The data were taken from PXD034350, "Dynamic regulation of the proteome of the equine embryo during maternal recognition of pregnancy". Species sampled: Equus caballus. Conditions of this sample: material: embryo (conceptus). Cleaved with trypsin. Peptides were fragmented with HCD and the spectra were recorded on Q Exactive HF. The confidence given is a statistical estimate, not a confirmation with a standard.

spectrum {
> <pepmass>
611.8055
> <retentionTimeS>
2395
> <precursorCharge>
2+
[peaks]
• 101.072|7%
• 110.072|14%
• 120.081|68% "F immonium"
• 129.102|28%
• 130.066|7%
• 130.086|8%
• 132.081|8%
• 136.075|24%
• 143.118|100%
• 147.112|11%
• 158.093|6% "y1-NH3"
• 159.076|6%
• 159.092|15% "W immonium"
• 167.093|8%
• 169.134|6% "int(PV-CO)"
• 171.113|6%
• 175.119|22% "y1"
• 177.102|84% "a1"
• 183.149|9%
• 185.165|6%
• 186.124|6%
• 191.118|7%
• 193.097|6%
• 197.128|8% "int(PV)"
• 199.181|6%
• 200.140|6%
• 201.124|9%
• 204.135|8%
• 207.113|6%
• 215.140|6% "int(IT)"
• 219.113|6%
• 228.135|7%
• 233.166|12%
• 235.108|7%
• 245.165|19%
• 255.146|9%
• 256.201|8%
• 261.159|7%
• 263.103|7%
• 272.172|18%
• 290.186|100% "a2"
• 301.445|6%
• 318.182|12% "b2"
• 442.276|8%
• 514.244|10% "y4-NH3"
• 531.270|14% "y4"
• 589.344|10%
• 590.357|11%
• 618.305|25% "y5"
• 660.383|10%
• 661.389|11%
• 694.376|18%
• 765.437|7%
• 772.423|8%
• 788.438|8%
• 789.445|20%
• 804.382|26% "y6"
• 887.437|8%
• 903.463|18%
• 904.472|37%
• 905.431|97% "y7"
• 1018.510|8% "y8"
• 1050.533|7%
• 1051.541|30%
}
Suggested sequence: (+57.02)-FITWSPVC(+57.02)R [0.80]